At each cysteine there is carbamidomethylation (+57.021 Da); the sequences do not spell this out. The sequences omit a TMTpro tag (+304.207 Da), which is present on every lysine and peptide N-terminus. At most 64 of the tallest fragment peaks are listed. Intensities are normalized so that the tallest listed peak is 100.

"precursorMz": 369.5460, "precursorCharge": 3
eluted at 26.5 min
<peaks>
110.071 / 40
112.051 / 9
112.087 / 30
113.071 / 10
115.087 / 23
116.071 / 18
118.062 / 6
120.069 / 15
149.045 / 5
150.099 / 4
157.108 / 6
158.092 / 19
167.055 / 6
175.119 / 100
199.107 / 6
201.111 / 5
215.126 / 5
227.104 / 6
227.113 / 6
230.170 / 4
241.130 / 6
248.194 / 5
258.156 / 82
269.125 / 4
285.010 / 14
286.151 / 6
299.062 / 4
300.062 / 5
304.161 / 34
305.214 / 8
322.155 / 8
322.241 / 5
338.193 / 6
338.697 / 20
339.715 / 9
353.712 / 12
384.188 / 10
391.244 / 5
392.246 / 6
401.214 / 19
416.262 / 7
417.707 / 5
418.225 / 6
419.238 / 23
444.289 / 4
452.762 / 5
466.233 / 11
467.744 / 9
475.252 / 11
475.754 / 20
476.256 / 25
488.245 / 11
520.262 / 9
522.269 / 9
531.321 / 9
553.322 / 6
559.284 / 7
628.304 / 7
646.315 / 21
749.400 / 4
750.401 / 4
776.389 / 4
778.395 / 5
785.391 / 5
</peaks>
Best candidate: RSASPER
Probability: 99%
Mods: only the fixed ones; Calculated monoisotopic mass: 1105.6165 Da; Mass error: -0.3 ppm; Intensity explained: 37%; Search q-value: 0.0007; Protein match: Serine/arginine-rich splicing factor 7 (SRSF7, Q16629); Location: 230-236; Species: Homo sapiens; Observed mass: 1105.616 Da; Order taken from the database: none
What each peak is: 175.119 -> y1; 304.161 -> y2; 112.087 -> Imm-R-NH3; 646.315 -> y6; 401.214 -> y3; 158.092 -> y1-NH3; 353.712 -> b4 2+; 488.245 -> y4; 384.188 -> y3-NH3; 531.321 -> b2-NH3; 305.214 -> cleaved tag; 559.284 -> y5; 628.304 -> y6-H2O; 157.108 -> y1-H2O; 286.151 -> y2-H2O; 201.111 -> y3 2+

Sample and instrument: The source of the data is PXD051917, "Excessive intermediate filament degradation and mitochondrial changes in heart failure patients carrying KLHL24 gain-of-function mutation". Derived from Homo sapiens. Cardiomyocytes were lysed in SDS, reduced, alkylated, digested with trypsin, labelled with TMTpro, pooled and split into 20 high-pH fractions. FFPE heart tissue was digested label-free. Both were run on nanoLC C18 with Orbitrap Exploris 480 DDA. Digestion protease: trypsin. Which instrument and fragmentation? Orbitrap Exploris 480 and HCD.